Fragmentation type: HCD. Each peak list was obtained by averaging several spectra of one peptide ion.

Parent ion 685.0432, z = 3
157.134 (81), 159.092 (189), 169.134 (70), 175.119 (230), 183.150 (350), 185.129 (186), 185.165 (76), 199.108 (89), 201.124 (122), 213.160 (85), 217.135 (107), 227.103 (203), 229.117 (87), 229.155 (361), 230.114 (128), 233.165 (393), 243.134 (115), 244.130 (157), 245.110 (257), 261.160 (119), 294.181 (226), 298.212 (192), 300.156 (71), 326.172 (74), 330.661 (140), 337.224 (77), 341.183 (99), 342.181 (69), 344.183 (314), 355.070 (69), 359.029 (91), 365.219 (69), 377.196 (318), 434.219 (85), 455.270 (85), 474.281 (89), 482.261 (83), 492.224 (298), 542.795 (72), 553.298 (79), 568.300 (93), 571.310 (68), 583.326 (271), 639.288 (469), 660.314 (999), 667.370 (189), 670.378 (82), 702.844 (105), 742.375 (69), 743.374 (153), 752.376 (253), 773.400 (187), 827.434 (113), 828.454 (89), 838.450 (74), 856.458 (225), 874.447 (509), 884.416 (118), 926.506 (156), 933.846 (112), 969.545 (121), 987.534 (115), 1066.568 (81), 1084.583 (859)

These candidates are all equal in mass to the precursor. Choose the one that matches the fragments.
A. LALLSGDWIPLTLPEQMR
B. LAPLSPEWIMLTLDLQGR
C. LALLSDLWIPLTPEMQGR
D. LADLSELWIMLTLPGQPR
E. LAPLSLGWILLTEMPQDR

LALLSGDWIPLTLPEQMR (A). Count the b and y ions that match: 14 for A, 2 for B, 4 for C, 5 for D and 3 for E.

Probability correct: 99%
Fragment matches: y1 = 175.119 | y3 = 434.219 | y5 = 660.314 | y5^2 = 330.661 | y6 = 773.400 | y7 = 874.447 | y8 = 987.534 | y9 = 1084.583 | y9^2 = 542.795 | b2 = 185.129 | b3 = 298.212 | b7 = 670.378 | b8 = 856.458 | b9 = 969.545 | b8-H2O = 838.450 | a2 = 157.134 | a8 = 828.454 | W immonium = 159.092